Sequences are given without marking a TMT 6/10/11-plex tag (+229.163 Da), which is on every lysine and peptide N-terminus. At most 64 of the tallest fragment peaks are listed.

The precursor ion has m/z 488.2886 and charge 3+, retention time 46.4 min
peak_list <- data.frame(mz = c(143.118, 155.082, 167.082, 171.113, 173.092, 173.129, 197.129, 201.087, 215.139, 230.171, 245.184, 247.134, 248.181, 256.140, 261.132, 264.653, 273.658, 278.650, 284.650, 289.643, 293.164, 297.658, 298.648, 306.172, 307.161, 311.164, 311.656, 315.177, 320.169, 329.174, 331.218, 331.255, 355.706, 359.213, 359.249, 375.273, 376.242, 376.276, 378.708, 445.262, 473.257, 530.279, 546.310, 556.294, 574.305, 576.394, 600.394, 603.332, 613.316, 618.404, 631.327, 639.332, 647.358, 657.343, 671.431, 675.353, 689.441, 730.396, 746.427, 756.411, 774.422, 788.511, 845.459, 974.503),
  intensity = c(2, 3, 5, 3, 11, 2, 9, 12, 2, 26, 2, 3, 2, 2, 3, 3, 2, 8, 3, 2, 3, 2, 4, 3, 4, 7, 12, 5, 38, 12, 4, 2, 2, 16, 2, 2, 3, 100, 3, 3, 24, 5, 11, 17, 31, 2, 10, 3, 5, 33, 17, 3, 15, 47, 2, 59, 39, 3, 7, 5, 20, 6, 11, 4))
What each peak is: y1 = 376.276, y2 2+ = 245.184, y3 = 618.404, y4 = 689.441, y5 = 788.511, b1 = 359.213, b2 = 473.257, b3 = 574.305, b4 = 675.353, b5 = 774.422, b6 = 845.459, b7 = 974.503, y1-NH3 = 359.249, y3-H2O = 600.394, y4-H2O = 671.431, b3-H2O = 556.294, b4-H2O = 657.343, b5-H2O = 756.411, a1 = 331.218, a2 = 445.262, a3 = 546.310, a4 = 647.358, a5 = 746.427, internal VA-CO = 143.118, internal VA = 171.113, internal AE-CO = 173.092, internal AE = 201.087, tag ion = 230.171
ID: ENTTVAELK
Match probability: 99%
Modifications: only the fixed ones | Molecular formula: C58[13C]8H113N13[15N]2O21 | Error: -0.3 ppm | Cleavages seen: 8 of 8 | Protein match: Elongin-B (EloB, O44226) | Organism: Drosophila melanogaster | Measured neutral mass: 1461.844 Da

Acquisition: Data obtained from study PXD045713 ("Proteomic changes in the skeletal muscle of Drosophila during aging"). Organism: Drosophila melanogaster. Experimental condition: run type: fraction series; strain: w1118; material: thorax (skeletal muscle), male; mixed conditions: age 1 week and 8 weeks; fraction: 7. Proteolysis was carried out with trypsin. Note that the data were acquired on Orbitrap Fusion with HCD fragmentation.